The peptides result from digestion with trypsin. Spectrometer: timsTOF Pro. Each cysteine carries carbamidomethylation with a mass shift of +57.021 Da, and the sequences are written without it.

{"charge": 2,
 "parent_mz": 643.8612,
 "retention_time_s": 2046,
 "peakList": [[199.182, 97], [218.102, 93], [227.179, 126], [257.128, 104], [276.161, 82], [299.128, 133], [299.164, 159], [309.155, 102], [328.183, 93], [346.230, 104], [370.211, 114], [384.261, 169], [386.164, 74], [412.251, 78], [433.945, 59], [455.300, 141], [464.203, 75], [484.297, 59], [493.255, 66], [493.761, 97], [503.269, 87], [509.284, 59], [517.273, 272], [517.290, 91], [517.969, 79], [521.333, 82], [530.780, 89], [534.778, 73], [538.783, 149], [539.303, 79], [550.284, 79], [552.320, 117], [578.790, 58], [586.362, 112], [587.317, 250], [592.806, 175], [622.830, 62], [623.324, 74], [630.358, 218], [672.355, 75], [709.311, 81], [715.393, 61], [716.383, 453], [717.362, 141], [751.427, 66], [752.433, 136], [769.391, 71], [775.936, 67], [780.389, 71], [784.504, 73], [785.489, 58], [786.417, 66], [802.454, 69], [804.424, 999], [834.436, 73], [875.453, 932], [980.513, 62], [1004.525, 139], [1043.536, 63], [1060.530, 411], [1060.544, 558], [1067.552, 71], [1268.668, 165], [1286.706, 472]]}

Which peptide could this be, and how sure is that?
1) LLGQASSLGDLGR (firm)

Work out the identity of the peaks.
804.424 = y8, 875.453 = y9, 1060.544 = y11, 1286.706 = precursor, 517.273 = y5, 587.317 = y12++, 630.358 = y6, 384.261 = a4, 752.433 = b8-H2O, 227.179 = b2, 552.320 = b6-H2O, 370.211 = int. LGQA, 199.182 = a2, 530.780 = y11++, 412.251 = b4, 493.255 = y10-H2O++, 786.417 = y8-H2O

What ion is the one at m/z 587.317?
Peak at m/z 587.317, assigned y12++: the last 12 residues (LGQASSLGDLGR), charge 2+.

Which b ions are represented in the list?
b2 and b4.